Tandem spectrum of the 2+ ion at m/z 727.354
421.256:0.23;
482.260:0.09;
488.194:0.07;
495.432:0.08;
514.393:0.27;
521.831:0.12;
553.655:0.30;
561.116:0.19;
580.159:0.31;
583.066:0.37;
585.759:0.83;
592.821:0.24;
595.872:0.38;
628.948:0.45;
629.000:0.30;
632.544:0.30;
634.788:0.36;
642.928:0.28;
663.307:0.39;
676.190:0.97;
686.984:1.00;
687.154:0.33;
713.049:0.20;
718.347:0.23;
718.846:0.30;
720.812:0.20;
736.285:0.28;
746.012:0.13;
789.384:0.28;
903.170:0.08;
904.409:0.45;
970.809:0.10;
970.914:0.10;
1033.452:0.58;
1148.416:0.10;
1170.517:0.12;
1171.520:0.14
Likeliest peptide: LGIHEDQENRDK [90%]
Modifications: none; Elemental formula: C59H96N20O23; Explained intensity: 28%; Protein: Heat shock protein 90 (SS50377_11929, V6LTH4); Residues: 418-429; Taxon: Spironucleus salmonicida; Precursor neutral mass: 1452.693 Da; Order not shown by the fragments: L1-I3, Q7-K12
Peak assignments: 421.256 (b4), 585.759 (y9^2), 718.347 (p-18^2), 718.846 (p-17^2), 789.384 (y6), 904.409 (y7), 1033.452 (y8), 1170.517 (y9), 1171.520 (y9 13C)

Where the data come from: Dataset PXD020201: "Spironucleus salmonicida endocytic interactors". The material is from Spironucleus salmonicida. The sample: extract: native anti-HA co-immunoprecipitation eluate. Protein digestion was performed with trypsin. Acquisition instrument: Orbitrap Fusion Lumos.